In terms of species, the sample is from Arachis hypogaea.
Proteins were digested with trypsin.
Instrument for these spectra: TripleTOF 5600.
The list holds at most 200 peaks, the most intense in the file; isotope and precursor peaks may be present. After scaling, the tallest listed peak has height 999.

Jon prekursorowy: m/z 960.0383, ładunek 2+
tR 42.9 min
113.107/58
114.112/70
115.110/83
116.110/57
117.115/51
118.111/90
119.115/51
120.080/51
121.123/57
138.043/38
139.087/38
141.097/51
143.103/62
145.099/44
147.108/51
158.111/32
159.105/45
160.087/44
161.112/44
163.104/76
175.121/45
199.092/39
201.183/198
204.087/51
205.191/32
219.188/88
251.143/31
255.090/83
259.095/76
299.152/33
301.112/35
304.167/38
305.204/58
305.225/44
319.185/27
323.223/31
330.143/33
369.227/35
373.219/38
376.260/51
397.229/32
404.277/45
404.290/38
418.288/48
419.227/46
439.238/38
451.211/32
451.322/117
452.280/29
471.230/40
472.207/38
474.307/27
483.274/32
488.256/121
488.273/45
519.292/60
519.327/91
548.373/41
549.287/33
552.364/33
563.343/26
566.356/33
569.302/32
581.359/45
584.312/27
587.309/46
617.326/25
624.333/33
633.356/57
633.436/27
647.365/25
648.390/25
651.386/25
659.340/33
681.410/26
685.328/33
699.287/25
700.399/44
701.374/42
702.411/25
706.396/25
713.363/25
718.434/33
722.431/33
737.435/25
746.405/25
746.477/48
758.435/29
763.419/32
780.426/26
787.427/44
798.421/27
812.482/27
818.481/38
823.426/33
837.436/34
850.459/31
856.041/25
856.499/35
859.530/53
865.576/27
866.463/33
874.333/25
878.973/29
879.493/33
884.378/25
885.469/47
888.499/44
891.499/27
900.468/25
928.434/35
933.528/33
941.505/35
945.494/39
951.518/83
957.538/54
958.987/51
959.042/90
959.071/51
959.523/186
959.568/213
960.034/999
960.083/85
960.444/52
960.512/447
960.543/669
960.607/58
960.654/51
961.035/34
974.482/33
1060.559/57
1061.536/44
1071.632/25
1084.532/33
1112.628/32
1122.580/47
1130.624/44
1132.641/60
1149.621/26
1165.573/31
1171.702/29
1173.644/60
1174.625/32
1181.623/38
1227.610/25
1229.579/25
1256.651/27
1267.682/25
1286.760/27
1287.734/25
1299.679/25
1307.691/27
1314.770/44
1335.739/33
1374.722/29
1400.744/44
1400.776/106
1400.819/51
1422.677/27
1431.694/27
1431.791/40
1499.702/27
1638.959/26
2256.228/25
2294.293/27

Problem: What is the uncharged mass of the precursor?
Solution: 1918.062 Da, found by subtracting 1.00728 from the m/z and multiplying the difference by 2.

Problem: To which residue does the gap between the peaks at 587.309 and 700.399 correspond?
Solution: The observed gap, 113.090, agrees with the residue mass of leucine or isoleucine (L/I), 113.084.

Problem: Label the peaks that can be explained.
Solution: 175.121 (y1 +R), 304.167 (y2 +E), 488.256 (y4 +PS), 587.309 (y5 +V), 700.399 (y6 +I), 787.427 (y7 +S), 1060.559 (y9 +C[+57.0215]L), 1173.644 (y10 +I), 1400.744 (y12 +NL), 404.277 (b1 +[+304.2054]-V), 633.356 (b3 +DN), 859.530 (b5 +LI), 1132.641 (b7 +C[+57.0215]L), 1431.791 (b10 +SIV), 471.230 (y4-NH3), 569.302 (y5-H2O), 1314.770 (b9-H2O), 951.518 (precursor-NH3++), 960.034 (precursor++), 113.107 (reporter), 114.112 (reporter), 115.110 (reporter), 116.110 (reporter), 117.115 (reporter), 118.111 (reporter), 119.115 (reporter), 121.123 (reporter)

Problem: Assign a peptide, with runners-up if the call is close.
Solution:
1) [+304.2054]-VDNLIC[+57.0215]LSIVPSER: 99%

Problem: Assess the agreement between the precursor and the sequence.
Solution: theoretical_mz=960.0323; error=+6.2 ppm.